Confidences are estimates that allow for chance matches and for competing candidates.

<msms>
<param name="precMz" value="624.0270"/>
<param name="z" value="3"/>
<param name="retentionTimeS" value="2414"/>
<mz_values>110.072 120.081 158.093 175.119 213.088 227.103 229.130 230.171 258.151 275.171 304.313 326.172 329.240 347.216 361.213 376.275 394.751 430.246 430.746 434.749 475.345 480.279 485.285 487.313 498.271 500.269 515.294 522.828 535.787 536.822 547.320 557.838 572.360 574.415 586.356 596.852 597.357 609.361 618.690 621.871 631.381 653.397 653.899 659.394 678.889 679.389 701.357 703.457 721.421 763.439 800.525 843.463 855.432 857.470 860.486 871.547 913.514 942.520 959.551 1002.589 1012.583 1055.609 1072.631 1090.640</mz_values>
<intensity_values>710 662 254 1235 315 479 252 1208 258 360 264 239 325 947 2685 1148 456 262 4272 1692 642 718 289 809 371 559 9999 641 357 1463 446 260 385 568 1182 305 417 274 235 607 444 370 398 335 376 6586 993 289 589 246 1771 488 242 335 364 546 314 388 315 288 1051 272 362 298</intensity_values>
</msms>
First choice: [TMT6plex]-VGTPHFMAPEVVK[TMT6plex] (0.99)
Modifications: a TMT 6/10/11-plex tag on the N-terminus and a TMT 6/10/11-plex tag on K13
Theoretical neutral mass: 1869.0588 Da
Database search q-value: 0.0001
Identified fragments:
mz,ion
110.072,immonium H
120.081,immonium F
230.171,whole tag
326.172,internal-PEV
329.240,b1+
361.213,b5++
376.275,y1+
434.749,b6++
475.345,y2+
487.313,b3+
500.269,b7++
535.787,b8++
574.415,y3+
703.457,y4+
721.421,b5+
871.547,y6+
1002.589,y7+

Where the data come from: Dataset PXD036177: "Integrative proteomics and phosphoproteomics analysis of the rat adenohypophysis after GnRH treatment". Species sampled: Rattus norvegicus. Experimental condition: material: adenohypophysis; multiplexed conditions: negative control and GnRH (gonadorelin) treated. Proteolysis: trypsin. Recorded with HCD fragmentation (instrument: Q Exactive HF).